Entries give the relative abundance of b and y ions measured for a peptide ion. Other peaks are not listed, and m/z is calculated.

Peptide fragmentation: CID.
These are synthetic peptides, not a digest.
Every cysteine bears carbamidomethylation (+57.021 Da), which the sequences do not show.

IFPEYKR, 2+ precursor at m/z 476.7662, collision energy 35
175.119   2% <y_1>
261.160   14% <b_2>
298.164   1% <y_4++>
303.214   1% <y_2>
346.690   100% <y_5++>
358.213   1% <b_3>
420.224   10% <y_6++>
466.277   4% <y_3>
487.255   1% <b_4>
595.320   2% <y_4>
650.318   1% <b_5>
692.373   66% <y_5>
778.413   1% <b_6>
839.441   1% <y_6>

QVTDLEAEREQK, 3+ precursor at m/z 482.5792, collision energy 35
138.089   1% <y_2++>
147.113   3% <y_1>
228.134   3% <b_2>
275.171   13% <y_2>
280.661   10% <y_4++>
329.182   1% <b_3>
345.182   3% <y_5++>
380.701   29% <y_6++>
404.214   1% <y_3>
444.209   2% <b_4>
445.222   28% <y_7++>
501.764   100% <y_8++>
557.293   1% <b_5>
559.278   40% <y_9++>
560.315   24% <y_4>
586.283   4% <b_10++>
609.802   74% <y_10++>
650.312   21% <b_11++>
659.336   5% <y_11++>
686.336   1% <b_6>
689.358   2% <y_5>
757.373   1% <b_7>
760.395   4% <y_6>
886.415   1% <b_8>
889.437   1% <y_7>
1002.521   1% <y_8>

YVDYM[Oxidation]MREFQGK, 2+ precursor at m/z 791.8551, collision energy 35
263.139   6% <b_2>
332.193   8% <y_3>
378.166   12% <b_3>
382.706   1% <y_6++>
448.226   1% <y_7++>
479.261   24% <y_4>
488.207   1% <b_7++>
521.744   3% <y_8++>
541.229   5% <b_4>
552.728   2% <b_8++>
603.276   100% <y_9++>
608.304   13% <y_5>
626.262   6% <b_9++>
660.789   60% <y_10++>
688.265   4% <b_5>
690.292   6% <b_10++>
710.323   15% <y_11++>
718.802   11% <b_11++>
764.405   22% <y_6>
819.305   4% <b_6>
895.445   23% <y_7>
975.406   13% <b_7>
1042.481   18% <y_8>
1104.449   30% <b_8>
1205.544   8% <y_9>
1251.517   23% <b_9>
1320.571   21% <y_10>
1379.576   36% <b_10>
1419.640   2% <y_11>
1436.597   12% <b_11>

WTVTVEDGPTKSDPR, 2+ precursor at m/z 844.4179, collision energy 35
272.172   34% <y_2>
288.134   1% <b_2>
387.199   1% <y_3>
387.203   1% <b_3>
429.227   1% <y_8++>
474.231   1% <y_4>
486.741   1% <y_9++>
488.250   1% <b_4>
551.262   1% <y_10++>
587.319   1% <b_5>
602.326   1% <y_5>
607.806   1% <b_11++>
651.320   1% <y_12++>
651.322   1% <b_12++>
700.854   1% <y_13++>
703.373   1% <y_6>
708.836   1% <b_13++>
716.361   1% <b_6>
751.378   1% <y_14++>
757.362   1% <b_14++>
800.426   2% <y_7>
831.388   7% <b_7>
857.448   16% <y_8>
888.410   1% <b_8>
972.474   2% <y_9>
985.463   1% <b_9>
1086.510   1% <b_10>
1101.517   3% <y_10>
1200.585   1% <y_11>
1214.605   1% <b_11>
1301.633   1% <y_12>
1301.637   1% <b_12>
1400.702   1% <y_13>
1416.664   100% <b_13>
1513.717   1% <b_14>

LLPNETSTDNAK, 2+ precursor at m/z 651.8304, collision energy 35
218.150   1% <y_2>
227.175   1% <b_2>
318.153   1% <y_6++>
324.228   1% <b_3>
332.193   1% <y_3>
368.677   1% <y_7++>
438.271   1% <b_4>
447.220   1% <y_4>
490.220   1% <y_9++>
538.746   100% <y_10++>
548.267   1% <y_5>
567.314   1% <b_5>
595.288   2% <y_11++>
635.299   2% <y_6>
668.361   1% <b_6>
736.347   2% <y_7>
755.393   1% <b_7>
856.441   1% <b_8>
865.390   1% <y_8>
971.468   1% <b_9>
979.433   1% <y_9>
1076.485   10% <y_10>
1085.511   1% <b_10>
1156.548   1% <b_11>
1189.570   1% <y_11>